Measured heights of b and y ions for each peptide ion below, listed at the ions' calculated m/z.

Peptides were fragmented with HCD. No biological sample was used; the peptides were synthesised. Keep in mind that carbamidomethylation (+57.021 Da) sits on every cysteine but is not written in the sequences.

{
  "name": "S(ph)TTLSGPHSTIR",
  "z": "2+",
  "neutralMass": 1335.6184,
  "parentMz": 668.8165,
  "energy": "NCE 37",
  "masses": [1068.580,967.532,854.448,767.416,710.394,613.342,534.793,484.270,476.283,427.728,389.251,384.212,370.101,355.701,288.203,269.053,175.119],
  "heights": [50,250,999,519,270,90,40,70,190,140,70,90,50,70,30,70,150],
  "ann": ["y10","y9","y8","y7","y6","y5","y10++","y9++","y4","y8++","y3","y7++","b3","y6++","y2","b2","y1"]
}

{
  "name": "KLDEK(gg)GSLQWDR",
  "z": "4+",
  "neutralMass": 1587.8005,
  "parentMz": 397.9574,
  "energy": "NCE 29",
  "masses": [872.447,785.415,728.394,717.368,604.284,493.269,486.256,476.225,436.727,364.701,357.213,290.146,242.186,238.616,175.119],
  "heights": [60,30,80,20,190,30,90,999,70,70,90,350,50,30,490],
  "ann": ["b7","b6","b5","y5","y4","b8++","b4","y3","b7++","b5++","b3","y2","b2","y3++","y1"]
}

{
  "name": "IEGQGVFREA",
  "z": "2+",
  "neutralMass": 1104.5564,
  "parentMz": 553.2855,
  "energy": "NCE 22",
  "masses": [992.480,887.473,863.437,806.416,731.372,678.357,621.336,584.304,522.267,508.762,496.743,485.235,444.240,432.222,428.214,403.711,375.199,300.155,243.134,219.098],
  "heights": [170,40,999,80,30,480,80,100,360,170,110,30,30,120,170,20,110,80,749,20],
  "ann": ["y9","b8","y8","y7","b7","y6","y5","b6","y4","b9++","y9++","b5","b8++","y8++","b4","y7++","y3","b3","b2","y2"]
}

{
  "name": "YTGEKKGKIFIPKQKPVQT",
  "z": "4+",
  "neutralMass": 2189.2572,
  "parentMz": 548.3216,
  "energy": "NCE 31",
  "masses": [925.547,828.494,806.501,745.940,742.453,707.372,700.399,691.074,681.893,676.405,649.895,648.387,642.723,633.366,593.353,580.701,576.824,572.340,540.315,503.290,495.305,463.277,451.182,446.748,444.245,422.580,350.703,265.118,248.124,120.066],
  "heights": [193,48,193,36,84,36,132,169,72,819,36,144,999,481,36,96,72,60,72,132,96,217,24,60,84,60,12,325,96,433],
  "ann": ["y8","y7","y14++","b13++","y13++","b6","y6","b18+++","b12++","y18+++","y11++","b17+++","y17+++","b11++","y10++","y15+++","b10++","y5","b14+++","b9++","y13+++","y8++","b4","b8++","y4","b11+++","y6++","b2","y2","y1"]
}

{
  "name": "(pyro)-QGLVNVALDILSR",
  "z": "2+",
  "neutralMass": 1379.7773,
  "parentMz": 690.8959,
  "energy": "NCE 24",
  "masses": [1000.579,886.536,787.467,716.430,665.362,603.346,594.325,550.327,495.256,488.319,381.213,375.235,262.151,175.119],
  "heights": [340,260,999,350,210,250,659,60,320,80,250,130,120,80],
  "ann": ["y9","y8","y7","y6","b7","y5","b6","y10++","b5","y4","b4","y3","y2","y1"]
}

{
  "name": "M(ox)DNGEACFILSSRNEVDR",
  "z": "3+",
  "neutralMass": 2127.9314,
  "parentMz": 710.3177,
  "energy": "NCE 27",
  "masses": [991.455,933.942,876.920,848.410,783.888,748.370,668.354,634.214,632.300,594.820,563.177,538.278,481.736,438.220,434.134,389.214,377.113,263.070,175.119],
  "heights": [380,749,999,290,919,509,350,20,10,140,30,210,170,20,40,20,120,330,170],
  "ann": ["y17++","y16++","y15++","y14++","y13++","y12++","y11++","b6","y5","y10++","b5","y9++","y8++","y7++","b4","y3","b3","b2","y1"]
}

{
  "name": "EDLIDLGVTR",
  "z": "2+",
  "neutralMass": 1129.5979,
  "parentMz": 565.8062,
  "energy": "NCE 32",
  "masses": [1001.563,886.536,773.452,660.367,586.272,545.341,471.245,432.257,375.235,358.161,276.167,245.077,175.119],
  "heights": [20,100,320,999,20,430,10,460,50,240,80,440,50],
  "ann": ["y9","y8","y7","y6","b5","y5","b4","y4","y3","b3","y2","b2","y1"]
}

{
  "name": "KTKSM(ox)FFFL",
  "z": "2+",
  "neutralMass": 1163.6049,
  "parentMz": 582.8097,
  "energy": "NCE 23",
  "masses": [1036.517,1033.518,935.470,886.449,807.375,739.381,592.312,573.307,517.262,445.277,443.728,426.239,370.194,358.245,279.170,230.150,132.102],
  "heights": [150,130,70,629,30,160,60,30,999,20,380,40,20,50,599,60,100],
  "ann": ["y8","b8","y7","b7","y6","b6","b5","y4","b8++","b4","b7++","y3","b6++","b3","y2","b2","y1"]
}

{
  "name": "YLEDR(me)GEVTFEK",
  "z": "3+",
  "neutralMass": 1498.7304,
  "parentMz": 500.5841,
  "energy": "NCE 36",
  "masses": [877.405,809.404,668.841,623.340,612.798,612.299,547.777,539.264,524.271,490.264,423.224,277.155,276.155,147.113],
  "heights": [70,80,709,90,380,999,290,20,200,180,270,160,400,689],
  "ann": ["b7","y7","y11++","y5","b10++","y10++","y9++","b9++","y4","y8++","y3","b2","y2","y1"]
}

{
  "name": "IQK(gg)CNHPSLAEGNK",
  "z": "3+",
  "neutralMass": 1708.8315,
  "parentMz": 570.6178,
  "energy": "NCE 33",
  "masses": [1226.558,1066.528,952.485,895.420,815.426,798.881,758.361,734.852,725.349,718.373,632.317,631.341,613.783,596.798,540.256,533.767,518.257,484.288,476.746,448.214,447.220,408.217,318.177,261.156,242.150,147.113],
  "heights": [50,60,70,100,779,230,20,999,40,200,40,110,240,20,60,40,170,80,40,50,110,340,210,70,230,120],
  "ann": ["y11","y10","y9","b6","y8","y13++","b5","y12++","b12++","y7","b10++","y6","y11++","b9++","b8++","y10++","y5","b3","y9++","b6++","y4","y8++","y3","y2","b2","y1"]
}

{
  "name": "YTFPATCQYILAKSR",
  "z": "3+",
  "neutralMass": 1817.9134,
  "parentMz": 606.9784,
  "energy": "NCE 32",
  "masses": [1407.741,1310.688,1239.651,1138.604,978.573,850.515,828.432,777.909,704.374,687.451,655.848,620.329,574.367,569.805,461.283,390.246,287.687,265.118,262.151,175.119],
  "heights": [20,70,80,110,110,150,30,290,999,140,190,200,240,70,170,70,20,140,60,40],
  "ann": ["y12","y11","y10","y9","y8","y7","y14++","y13++","y12++","y6","y11++","y10++","y5","y9++","y4","y3","y5++","b2","y2","y1"]
}

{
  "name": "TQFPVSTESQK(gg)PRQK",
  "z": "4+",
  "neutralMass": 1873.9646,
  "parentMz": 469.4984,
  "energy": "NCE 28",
  "masses": [1114.596,985.554,898.522,823.436,770.463,749.902,701.376,660.335,651.842,608.326,573.303,557.802,549.293,528.325,500.271,493.281,474.235,449.764,434.897,405.886,385.735,377.182,230.114,147.113],
  "heights": [10,40,10,10,60,30,60,20,999,450,90,390,130,210,90,420,300,20,20,40,30,280,240,30],
  "ann": ["y8","y7","y6","y13++","y5","y12++","y11++","b6","y10++","y9++","b5","y8++","y13+++","y4","y12+++","y7++","b4","y6++","y10+++","y9+++","y5++","b3","b2","y1"]
}